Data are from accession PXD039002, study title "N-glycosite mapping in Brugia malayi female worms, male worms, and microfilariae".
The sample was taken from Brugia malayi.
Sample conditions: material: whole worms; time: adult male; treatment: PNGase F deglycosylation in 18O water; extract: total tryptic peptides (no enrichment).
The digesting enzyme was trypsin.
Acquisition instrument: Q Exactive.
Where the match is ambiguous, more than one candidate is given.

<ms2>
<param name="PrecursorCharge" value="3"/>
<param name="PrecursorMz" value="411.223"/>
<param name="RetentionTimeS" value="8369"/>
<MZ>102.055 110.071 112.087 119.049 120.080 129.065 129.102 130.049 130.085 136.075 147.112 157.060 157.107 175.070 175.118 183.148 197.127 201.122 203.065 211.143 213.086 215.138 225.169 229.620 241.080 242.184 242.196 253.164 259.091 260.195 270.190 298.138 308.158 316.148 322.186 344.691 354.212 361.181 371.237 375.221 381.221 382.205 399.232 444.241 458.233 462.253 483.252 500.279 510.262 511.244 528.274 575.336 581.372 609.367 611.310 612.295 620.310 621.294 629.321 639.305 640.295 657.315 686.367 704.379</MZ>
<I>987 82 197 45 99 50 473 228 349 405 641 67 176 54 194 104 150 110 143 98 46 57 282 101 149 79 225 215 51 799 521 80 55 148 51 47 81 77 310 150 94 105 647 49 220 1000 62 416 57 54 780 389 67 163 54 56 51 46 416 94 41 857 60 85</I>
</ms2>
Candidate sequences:
1. RLEEEISDLK | firm
Molecular formula: C52H90N14O20 | Calculated monoisotopic mass: 1230.6456 Da | Source protein: Major antigen (Bma-lfi-1.2, A0A4E9EQ38) | Location: 1237-1246 | Organism: Brugia malayi
Peaks accounted for: y(4) 462.253, E immonium 102.055, b(5) 657.315, y(2) 260.195, b(4) 528.274, b(3) 399.232, y(1) 147.112, b(2) 270.190, y(1)-H2O 129.102, a(4) 500.279, a(5) 629.321, y(5) 575.336, y(1)-NH3 130.085, a(3) 371.237, a(2) 242.196, b(2)-NH3 253.164, R-NH3 immonium 112.087, y(3) 375.221, int EE-H2O 241.080, int ISD 316.148, int SD 203.065, int IS 201.122, b(3)-NH3 382.205, b(3)-H2O 381.221, b(5)-H2O 639.305, y(6) 704.379, int ISD-H2O 298.138, y(2)-H2O 242.184, y(6)-H2O 686.367, b(4)-H2O 510.262, int SD-CO 175.070, b(4)-NH3 511.244, int EE 259.091, y(4)-H2O 444.241, b(5)-NH3 640.295
Probable second peptide in the scan: IRPLEYPADR (3+), giving y(1) 175.118, y(3) 361.181, y(4) 458.233, b(5) 609.367, y(5) 621.294